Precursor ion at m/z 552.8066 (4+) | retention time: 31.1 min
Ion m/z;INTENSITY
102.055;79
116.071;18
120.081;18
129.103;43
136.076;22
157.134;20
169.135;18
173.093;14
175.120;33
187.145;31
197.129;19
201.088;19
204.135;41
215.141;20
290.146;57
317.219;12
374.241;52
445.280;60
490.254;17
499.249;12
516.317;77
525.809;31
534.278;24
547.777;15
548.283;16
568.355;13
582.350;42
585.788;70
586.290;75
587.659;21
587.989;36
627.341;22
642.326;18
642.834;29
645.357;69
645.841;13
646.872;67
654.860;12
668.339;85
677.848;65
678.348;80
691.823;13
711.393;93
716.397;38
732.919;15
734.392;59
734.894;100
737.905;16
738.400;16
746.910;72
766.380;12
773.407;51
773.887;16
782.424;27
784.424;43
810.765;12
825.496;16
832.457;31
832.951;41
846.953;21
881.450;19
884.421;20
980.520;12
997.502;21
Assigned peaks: y2 at 204.135, y3 at 317.219, y4 at 374.241, y5 at 445.280, y6 at 516.317, y7 at 645.357, y8 at 716.397, b7 at 825.496, b9^2+ at 525.809, b10^2+ at 582.350, b11^2+ at 646.872, b12^2+ at 711.393, b13^2+ at 746.910, b14^2+ at 782.424, b15^2+ at 846.953, y1-H2O at 129.103, y7-H2O at 627.341, b13-H2O^2+ at 737.905, b13-NH3^2+ at 738.400, a2 at 157.134, Imm-E at 102.055
Assignment: ALKDQLRPQLEEAAEAAGLGK (prob. 0.99)
Molecular formula: C95H162N28O32
Calculated mass: 2207.1910 Da
Backbone bonds with an ion: 12 of 20
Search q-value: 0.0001
Order not shown by the fragments: A1-R7, P8-Q9, G20-K21

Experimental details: This sample is of Desulfofundulus sp. TPOSR origin. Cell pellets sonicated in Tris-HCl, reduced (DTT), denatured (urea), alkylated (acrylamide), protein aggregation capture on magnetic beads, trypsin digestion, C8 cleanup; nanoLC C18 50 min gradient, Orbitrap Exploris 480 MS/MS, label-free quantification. The sample: strain: TPOSR (DSM 110707); genome: GCF_011393055.1; material: cells; treatment: lactate (20 mM) as electron donor; time: mid-exponential phase. Peptides were generated by digestion with trypsin. Data were collected with HCD fragmentation on Orbitrap Exploris 480.